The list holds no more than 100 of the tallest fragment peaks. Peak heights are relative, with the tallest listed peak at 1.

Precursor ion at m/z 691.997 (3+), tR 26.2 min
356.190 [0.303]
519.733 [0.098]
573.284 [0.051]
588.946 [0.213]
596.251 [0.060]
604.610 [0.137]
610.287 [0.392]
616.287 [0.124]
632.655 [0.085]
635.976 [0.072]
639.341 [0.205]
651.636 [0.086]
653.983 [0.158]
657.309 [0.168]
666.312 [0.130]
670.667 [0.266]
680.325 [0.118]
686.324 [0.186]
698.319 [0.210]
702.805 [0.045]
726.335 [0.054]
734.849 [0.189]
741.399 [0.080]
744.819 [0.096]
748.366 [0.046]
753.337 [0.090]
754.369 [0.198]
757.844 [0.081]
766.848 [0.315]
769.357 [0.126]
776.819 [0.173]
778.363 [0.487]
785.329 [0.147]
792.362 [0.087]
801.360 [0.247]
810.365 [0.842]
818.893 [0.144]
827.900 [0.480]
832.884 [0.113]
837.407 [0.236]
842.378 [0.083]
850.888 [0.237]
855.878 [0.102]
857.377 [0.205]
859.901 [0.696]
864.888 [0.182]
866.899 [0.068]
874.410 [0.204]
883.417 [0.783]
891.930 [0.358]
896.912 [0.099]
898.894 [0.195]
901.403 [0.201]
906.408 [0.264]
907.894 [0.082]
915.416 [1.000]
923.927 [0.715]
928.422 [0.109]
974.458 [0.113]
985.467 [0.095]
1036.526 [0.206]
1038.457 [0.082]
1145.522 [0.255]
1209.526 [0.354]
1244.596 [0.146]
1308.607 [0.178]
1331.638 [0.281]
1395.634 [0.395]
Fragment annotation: y16-NH3++ at 915.42, y14++ at 810.37, y16++ at 923.93, y15++ at 859.90, y14-CH4SO++ at 778.36, y15-CH4SO++ at 827.90, y12 at 1395.63, y16-CH4SO++ at 891.93, y10 at 1209.53, y13++ at 766.85, b3 at 356.19, y12-CH4SO at 1331.64, prec-CH4SO+++ at 670.67, y10-CH4SO at 1145.52, y14-H2O++ at 801.36, y15-H2O++ at 850.89, y7-CH4SO at 837.41, y12++ at 698.32, b10 at 1036.53, y5 at 639.34, b15++ at 857.38, y7 at 901.40, y6 at 754.37, b16-H2O++ at 898.89, y13-CH4SO++ at 734.85, prec-NH3+++ at 686.32, y11 at 1308.61, y17+++ at 653.98, y11-CH4SO at 1244.60, y16+++ at 616.29, y8-CH4SO at 974.46, y8++ at 519.73, y8 at 1038.46, b16++ at 907.89, y13-H2O++ at 757.84, y10-H2O++ at 596.25, b7-H2O at 748.37
Leading candidate: NIQVSHSVGNHM[Oxidation]DYDTLK (confidence 0.99)
Modified residues: oxidation on M12
Molecular formula: C87H136N26O31S
Intensity explained: 69%
Bond coverage: 14 of 17
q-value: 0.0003
Observed mass: 2072.969 Da
Order not fixed by the main ion series: G9-N10, Y14-D15, L17-K18

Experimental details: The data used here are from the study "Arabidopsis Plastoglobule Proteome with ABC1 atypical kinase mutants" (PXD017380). Species: Arabidopsis thaliana. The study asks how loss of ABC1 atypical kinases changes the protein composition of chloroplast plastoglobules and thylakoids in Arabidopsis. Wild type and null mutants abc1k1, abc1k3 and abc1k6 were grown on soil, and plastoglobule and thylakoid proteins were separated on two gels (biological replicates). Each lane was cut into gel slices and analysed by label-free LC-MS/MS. Sample conditions: strain: Col-0; time: 2.5 weeks growth; medium: soil, 16 hour photoperiod. Digest: trypsin. Run on Q Exactive.